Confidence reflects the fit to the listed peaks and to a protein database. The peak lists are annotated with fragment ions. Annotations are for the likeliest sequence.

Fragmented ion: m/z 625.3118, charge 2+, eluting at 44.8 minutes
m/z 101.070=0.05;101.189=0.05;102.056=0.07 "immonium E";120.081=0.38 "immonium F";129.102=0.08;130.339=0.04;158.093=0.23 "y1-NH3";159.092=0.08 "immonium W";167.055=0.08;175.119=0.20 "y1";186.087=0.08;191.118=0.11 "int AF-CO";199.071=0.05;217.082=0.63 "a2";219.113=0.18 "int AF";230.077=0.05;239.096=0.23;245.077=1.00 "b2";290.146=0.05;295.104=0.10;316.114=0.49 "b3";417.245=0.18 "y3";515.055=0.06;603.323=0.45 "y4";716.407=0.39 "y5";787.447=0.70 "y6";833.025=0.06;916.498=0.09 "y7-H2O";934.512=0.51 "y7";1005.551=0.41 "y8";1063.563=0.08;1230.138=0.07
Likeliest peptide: DEAFALWIER
Confidence in the match: confident
Mods: none
Molecular formula: C58H84N14O17
Monoisotopic mass: 1248.6139 Da
Error: -3.9 ppm
Intensity explained: 85%
Protein: Methylenetetrahydrofolate reductase (NADPH) (MTHFR, P42898)
Protein positions: 585-594
Organism: Homo sapiens
Precursor neutral mass: 1248.609 Da

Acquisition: Sample organism: Homo sapiens. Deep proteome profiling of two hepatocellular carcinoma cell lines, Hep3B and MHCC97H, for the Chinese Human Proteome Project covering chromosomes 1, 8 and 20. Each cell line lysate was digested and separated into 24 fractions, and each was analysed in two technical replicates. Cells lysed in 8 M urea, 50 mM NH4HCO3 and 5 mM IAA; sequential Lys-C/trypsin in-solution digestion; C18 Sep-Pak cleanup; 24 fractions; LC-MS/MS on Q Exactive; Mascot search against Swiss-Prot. Sample details: run type: fraction series; strain: Hep3B; material: cells; health: hepatocellular carcinoma; method: Q Exactive, data-dependent LC-MS/MS; fraction: fraction 4. Fragment ions were generated by HCD.